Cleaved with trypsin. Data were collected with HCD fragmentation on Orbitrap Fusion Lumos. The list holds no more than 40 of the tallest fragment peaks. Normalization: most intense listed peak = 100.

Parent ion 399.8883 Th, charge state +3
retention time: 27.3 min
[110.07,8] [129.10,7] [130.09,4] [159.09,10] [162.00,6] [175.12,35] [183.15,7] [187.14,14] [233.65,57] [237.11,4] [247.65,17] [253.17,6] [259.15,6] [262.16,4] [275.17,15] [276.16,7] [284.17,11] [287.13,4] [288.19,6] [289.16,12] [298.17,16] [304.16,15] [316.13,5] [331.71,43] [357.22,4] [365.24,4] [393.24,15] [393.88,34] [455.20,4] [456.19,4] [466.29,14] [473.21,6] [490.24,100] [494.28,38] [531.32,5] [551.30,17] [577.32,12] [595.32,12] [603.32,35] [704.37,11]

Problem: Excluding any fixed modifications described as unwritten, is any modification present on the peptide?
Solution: Nope.

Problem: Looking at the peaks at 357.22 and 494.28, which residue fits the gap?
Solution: Difference 137.06, in line with histidine (H) (residue mass 137.06).

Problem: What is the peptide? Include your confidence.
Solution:
* LRSHTIWER: 99%

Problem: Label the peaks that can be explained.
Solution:
- 175.12: y1
- 304.16: y2
- 490.24: y3
- 603.32: y4
- 704.37: y5
- 357.22: b3
- 494.28: b4
- 247.65: b4^2+
- 298.17: b5^2+
- 287.13: y2-NH3
- 473.21: y3-NH3
- 237.11: y3-NH3^2+
- 253.17: b2-NH3
- 577.32: b5-H2O
- 289.16: b5-H2O^2+
- 466.29: a4
- 393.88: prec-H2O^3+
- 316.13: int(WE)
- 110.07: imm H
- 159.09: imm W

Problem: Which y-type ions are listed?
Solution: y1, y2, y3, y4 and y5.

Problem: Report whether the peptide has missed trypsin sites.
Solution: 1, C-terminal to R2.

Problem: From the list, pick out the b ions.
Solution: b3, b4 and b5.